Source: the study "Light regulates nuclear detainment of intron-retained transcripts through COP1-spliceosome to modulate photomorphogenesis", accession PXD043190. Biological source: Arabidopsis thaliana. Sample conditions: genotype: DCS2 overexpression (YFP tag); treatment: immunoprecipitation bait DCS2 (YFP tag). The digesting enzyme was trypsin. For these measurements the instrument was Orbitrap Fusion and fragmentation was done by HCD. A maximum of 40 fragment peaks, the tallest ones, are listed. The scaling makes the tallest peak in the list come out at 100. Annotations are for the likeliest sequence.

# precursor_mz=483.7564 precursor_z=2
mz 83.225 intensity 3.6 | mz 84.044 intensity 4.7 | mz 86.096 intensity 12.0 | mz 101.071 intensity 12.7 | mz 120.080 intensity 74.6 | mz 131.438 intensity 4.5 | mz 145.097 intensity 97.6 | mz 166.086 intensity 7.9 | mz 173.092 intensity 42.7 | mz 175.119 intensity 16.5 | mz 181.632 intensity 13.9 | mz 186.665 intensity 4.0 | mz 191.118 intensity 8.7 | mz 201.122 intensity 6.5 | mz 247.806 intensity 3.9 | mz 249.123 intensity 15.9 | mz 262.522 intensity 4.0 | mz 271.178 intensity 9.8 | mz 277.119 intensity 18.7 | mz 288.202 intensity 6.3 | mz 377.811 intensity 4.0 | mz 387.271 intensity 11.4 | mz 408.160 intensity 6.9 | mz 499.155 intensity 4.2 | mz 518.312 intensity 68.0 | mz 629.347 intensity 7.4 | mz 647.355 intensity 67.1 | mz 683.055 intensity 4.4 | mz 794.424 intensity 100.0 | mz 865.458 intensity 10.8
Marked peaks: 175.119 -> y1 +R; 288.202 -> y2 +I; 387.271 -> y3 +V; 518.312 -> y4 +M; 647.355 -> y5 +E; 794.424 -> y6 +F; 865.458 -> y7 +A; 173.092 -> b2 +TA; 271.178 -> y2-NH3; 629.347 -> y5-H2O; 145.097 -> a2; 249.123 -> internal FE-CO; 277.119 -> internal FE; 408.160 -> internal FEM; 84.044 -> immonium E-H2O; 86.096 -> immonium L/I; 120.080 -> immonium F
Putative peptide: TAFEMVIR
Confidence in the match: firm
Mods: none
Share of listed intensity explained: 87%
Bond coverage: 7 of 7
Precursor neutral mass: 965.498 Da
Residues the ladder does not order: none